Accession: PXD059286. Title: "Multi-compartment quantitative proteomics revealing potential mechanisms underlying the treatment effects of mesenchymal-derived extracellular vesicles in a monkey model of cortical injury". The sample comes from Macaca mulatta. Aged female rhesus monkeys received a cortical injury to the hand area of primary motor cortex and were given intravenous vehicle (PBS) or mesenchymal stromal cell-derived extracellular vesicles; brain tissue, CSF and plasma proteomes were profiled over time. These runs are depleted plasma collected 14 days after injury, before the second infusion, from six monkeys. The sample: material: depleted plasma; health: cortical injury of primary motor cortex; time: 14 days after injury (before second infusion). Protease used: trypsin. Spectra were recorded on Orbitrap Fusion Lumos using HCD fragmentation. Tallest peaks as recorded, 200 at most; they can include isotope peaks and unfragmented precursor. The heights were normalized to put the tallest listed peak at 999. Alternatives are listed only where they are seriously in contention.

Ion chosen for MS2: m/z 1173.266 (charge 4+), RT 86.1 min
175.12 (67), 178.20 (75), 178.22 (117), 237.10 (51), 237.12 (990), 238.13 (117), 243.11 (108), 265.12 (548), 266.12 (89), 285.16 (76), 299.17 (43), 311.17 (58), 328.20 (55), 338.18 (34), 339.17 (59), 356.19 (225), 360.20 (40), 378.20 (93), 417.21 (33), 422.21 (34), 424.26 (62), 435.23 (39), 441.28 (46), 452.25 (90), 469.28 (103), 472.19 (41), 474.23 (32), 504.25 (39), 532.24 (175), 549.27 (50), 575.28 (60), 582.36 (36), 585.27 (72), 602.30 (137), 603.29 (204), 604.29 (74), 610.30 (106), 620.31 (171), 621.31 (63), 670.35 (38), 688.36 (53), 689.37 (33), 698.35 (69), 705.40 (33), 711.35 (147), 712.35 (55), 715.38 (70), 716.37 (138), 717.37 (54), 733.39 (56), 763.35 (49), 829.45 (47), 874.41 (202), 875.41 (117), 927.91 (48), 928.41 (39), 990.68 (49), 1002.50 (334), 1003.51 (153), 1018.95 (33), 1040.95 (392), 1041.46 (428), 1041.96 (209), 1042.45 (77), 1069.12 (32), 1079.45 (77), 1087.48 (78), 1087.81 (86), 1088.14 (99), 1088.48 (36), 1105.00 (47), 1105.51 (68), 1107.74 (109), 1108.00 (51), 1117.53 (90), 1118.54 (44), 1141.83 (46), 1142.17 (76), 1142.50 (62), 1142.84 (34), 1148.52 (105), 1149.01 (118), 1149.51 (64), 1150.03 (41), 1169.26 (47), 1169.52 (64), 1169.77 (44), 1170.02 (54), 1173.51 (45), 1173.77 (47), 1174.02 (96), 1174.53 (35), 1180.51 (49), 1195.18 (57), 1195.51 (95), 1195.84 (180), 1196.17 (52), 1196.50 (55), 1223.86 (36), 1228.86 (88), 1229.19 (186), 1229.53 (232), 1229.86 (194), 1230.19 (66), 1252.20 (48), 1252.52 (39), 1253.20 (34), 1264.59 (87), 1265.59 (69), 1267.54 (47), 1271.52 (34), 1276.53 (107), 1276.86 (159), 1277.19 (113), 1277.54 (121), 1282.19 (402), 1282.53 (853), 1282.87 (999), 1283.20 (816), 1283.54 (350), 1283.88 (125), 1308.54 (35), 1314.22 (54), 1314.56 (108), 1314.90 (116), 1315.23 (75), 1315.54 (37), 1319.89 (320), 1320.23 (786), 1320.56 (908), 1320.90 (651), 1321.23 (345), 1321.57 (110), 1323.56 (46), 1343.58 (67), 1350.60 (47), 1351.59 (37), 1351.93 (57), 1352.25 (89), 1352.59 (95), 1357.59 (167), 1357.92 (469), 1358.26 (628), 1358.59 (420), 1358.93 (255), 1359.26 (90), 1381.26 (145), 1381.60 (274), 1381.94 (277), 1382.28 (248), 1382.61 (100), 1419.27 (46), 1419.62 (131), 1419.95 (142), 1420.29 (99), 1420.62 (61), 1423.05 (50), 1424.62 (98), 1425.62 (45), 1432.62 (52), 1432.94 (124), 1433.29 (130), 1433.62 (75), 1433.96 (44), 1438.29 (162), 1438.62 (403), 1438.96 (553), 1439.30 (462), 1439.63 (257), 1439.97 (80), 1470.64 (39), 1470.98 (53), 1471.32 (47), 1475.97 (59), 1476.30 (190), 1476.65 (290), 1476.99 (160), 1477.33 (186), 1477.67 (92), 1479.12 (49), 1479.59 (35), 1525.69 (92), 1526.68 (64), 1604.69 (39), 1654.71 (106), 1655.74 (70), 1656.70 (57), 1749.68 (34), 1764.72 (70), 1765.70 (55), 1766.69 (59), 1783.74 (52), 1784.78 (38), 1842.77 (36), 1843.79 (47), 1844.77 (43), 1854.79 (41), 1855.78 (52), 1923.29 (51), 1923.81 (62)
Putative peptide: TYLGNALIC[Carbamidomethyl]TC[Carbamidomethyl]YGGSRGFNC[Carbamidomethyl]ESKPEAEETC[Carbamidomethyl]FDKYTGNTYR (confidence 0.99)
PTMs: carbamidomethylation on C9, carbamidomethylation on C11, carbamidomethylation on C20 and carbamidomethylation on C30 | Calculated monoisotopic mass: 4689.0305 Da | Backbone bonds with an ion: 27 of 39 | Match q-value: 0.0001 | From protein: Fibronectin (FN1, G7N8U7) | Position in protein: 68-107 | Observed mass: 4689.035 Da | Order taken from the database: T1-Y2, G13-E21, P24-E25, G36-T38
Peak identities: 175.12 [y1], 237.12 [a2], 238.13 [a2 iso1], 243.11 [int(GNA)], 265.12 [b2], 266.12 [b2 iso1], 285.16 [int(LGN)], 299.17 [int(NAL)], 338.18 [y2], 356.19 [int(LGNA)], 360.20 [b3-18], 378.20 [b3], 417.21 [b4-18], 422.21 [y10^3+], 435.23 [b4], 532.24 [b5-17], 549.27 [b5], 602.30 [b6-18], 603.29 [b6-17], 604.29 [b6-17 iso1], 610.30 [y5], 620.31 [b6], 621.31 [b6 iso1], 705.40 [a7], 711.35 [y6], 712.35 [y6 iso1], 715.38 [b7-18], 716.37 [b7-17], 717.37 [b7-17 iso1], 733.39 [b7], 763.35 [y12^2+], 829.45 [b8-17], 874.41 [y7], 875.41 [y7 iso1], 927.91 [y15^2+], 928.41 [y15^2+ iso1], 1002.50 [y8], 1003.51 [y8 iso1], 1040.95 [y17^2+], 1041.46 [y17^2+ iso1], 1041.96 [y17^2+ iso2], 1087.48 [y28^3+], 1087.81 [y28^3+ iso1], 1088.14 [y28^3+ iso2], 1088.48 [y28^3+ iso3], 1105.00 [y18^2+], 1105.51 [y18^2+ iso1], 1117.53 [y9], 1118.54 [y9 iso1], 1141.83 [y29^3+], 1142.17 [y29^3+ iso1], 1142.50 [y29^3+ iso2], 1142.84 [y29^3+ iso3], 1148.52 [y19^2+], 1149.01 [y19^2+ iso1], 1149.51 [y19^2+ iso2], 1195.18 [y30^3+], 1195.51 [y30^3+ iso1], 1195.84 [y30^3+ iso2], 1196.17 [y30^3+ iso3], 1228.86 [y31^3+], 1229.19 [y31^3+ iso1], 1229.53 [y31^3+ iso2], 1229.86 [y31^3+ iso3], 1264.59 [y10], 1265.59 [y10 iso1], 1282.19 [y32^3+], 1282.53 [y32^3+ iso1], 1282.87 [y32^3+ iso2], 1283.20 [y32^3+ iso3], 1319.89 [y33^3+], 1320.23 [y33^3+ iso1], 1320.56 [y33^3+ iso2], 1320.90 [y33^3+ iso3], 1357.59 [y34^3+], 1357.92 [y34^3+ iso1], 1358.26 [y34^3+ iso2], 1358.59 [y34^3+ iso3], 1381.26 [y35^3+], 1381.60 [y35^3+ iso1], 1381.94 [y35^3+ iso2], 1382.28 [y35^3+ iso3], 1419.27 [y36^3+], 1424.62 [y11], 1425.62 [y11 iso1], 1438.29 [y37^3+], 1438.62 [y37^3+ iso1], 1438.96 [y37^3+ iso2], 1439.30 [y37^3+ iso3], 1470.64 [b13-17], 1475.97 [y38^3+], 1476.30 [y38^3+ iso1], 1525.69 [y12], 1654.71 [y13], 1783.74 [y14], 1842.77 [y31^2+], 1844.77 [b32^2+], 1854.79 [y15], 1855.78 [y15 iso1]